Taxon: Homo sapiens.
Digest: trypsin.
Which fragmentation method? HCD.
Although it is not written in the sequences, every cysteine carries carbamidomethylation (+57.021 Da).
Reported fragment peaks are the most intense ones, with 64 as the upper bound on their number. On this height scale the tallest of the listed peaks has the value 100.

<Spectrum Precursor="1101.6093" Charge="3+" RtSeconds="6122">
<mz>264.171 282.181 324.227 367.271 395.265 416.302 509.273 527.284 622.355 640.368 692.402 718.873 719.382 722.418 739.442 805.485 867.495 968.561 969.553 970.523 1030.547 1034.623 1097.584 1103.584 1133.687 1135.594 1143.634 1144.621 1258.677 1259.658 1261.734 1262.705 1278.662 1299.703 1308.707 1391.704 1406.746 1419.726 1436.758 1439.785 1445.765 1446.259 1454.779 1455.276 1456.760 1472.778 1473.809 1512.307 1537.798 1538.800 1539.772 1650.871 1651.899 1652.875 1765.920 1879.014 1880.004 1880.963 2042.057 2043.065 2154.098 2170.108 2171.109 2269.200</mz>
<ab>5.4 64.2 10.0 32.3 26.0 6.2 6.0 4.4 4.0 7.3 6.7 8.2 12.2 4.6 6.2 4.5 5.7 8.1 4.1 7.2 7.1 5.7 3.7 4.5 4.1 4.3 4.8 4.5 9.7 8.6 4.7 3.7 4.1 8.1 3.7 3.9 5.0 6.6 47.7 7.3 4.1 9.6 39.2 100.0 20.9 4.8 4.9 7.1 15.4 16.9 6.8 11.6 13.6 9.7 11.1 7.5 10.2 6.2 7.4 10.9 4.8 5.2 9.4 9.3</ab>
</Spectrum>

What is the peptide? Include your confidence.
APLIPTLNTIVQYLDLTPNQEYLFERIK
Assignment confidence: near certain, 99%

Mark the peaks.
b3-H2O+ at 264.171, b3+ at 282.181, int. PLI at 324.227, a4+ at 367.271, b4+ at 395.265, y3+ at 416.302, int. PTLNT at 527.284, int. PTLNTI at 640.368, y5+ at 692.402, y11++ at 718.873, y11++ iso1 at 719.382, y6+ at 805.485, y7+ at 968.561, b10+ at 1034.623, y8+ at 1097.584, b11+ at 1133.687, b12+ at 1261.734, y11-NH3+ at 1419.726, y11+ at 1436.758, y24-H2O++ at 1445.765, y24-NH3++ at 1446.259, y24++ at 1454.779, y24++ iso1 at 1455.276, y12+ at 1537.798, y12+ iso1 at 1538.800, y13+ at 1650.871, p++ at 1651.899, y14+ at 1765.920, y15+ at 1879.014, y15+ iso1 at 1880.004, y16+ at 2042.057, y16+ iso1 at 2043.065, y17+ at 2170.108, y17+ iso1 at 2171.109, y18+ at 2269.200

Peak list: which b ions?
b3, b4, b10, b11 and b12.